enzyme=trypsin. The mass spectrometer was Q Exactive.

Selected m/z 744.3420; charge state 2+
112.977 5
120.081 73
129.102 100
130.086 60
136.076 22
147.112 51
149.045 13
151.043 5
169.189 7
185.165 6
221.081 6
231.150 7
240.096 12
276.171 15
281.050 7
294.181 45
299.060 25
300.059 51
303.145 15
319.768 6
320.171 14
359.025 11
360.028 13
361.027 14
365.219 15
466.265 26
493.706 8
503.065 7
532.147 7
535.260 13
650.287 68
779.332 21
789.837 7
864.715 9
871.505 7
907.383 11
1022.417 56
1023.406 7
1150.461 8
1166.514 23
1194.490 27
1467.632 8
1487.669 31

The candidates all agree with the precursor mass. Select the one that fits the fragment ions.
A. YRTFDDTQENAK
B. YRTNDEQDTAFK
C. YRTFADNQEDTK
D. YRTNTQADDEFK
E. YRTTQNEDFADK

Final answer: B, YRTNDEQDTAFK. Matched ions (b and y): 2 for A, 11 for B, 2 for C, 5 for D and 2 for E.

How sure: 99%
Peak identities: imm(F) 120.081; y1-H2O 129.102; y1-NH3 130.086; imm(Y) 136.076; y1 147.112; y2-H2O 276.171; y2 294.181; b2-NH3 303.145; b2 320.171; y3 365.219; y4 466.265; b4 535.260; b5 650.287; b6 779.332; b7 907.383; b8 1022.417; b10 1194.490; parent 1487.669